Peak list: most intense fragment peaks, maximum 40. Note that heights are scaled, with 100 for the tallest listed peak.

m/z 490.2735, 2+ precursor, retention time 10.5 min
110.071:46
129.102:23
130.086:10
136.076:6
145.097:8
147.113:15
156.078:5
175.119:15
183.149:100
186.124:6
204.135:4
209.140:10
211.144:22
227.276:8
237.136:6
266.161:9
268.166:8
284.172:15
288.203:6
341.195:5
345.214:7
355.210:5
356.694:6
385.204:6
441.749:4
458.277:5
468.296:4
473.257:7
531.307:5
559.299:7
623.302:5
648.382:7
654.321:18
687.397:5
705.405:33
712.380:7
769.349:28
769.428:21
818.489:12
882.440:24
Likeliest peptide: PLGPM(ox)LAHK (confidence 99%)
PTMs: oxidation on M5 | Elemental formula: C44H74N12O11S | Matched intensity: 62% | Residues whose order the peaks leave open: P4-M5
Annotation: 110.07 [immonium H], 129.10 [y(1)-H2O], 130.09 [y(1)-NH3], 147.11 [y(1)], 183.15 [a(2)], 211.14 [b(2)], 266.16 [y(2)-H2O], 268.17 [b(3)], 284.17 [y(2)], 355.21 [y(3)], 356.69 [y(6)^2+], 385.20 [y(7)^2+], 441.75 [y(8)^2+], 458.28 [precursor-CH4SO^2+], 468.30 [y(4)], 648.38 [y(6)-CH4SO], 705.41 [y(7)-CH4SO], 712.38 [y(6)], 818.49 [y(8)-CH4SO]

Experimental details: The peptides come from proteins digested with trypsin. Note that fragmentation was by HCD.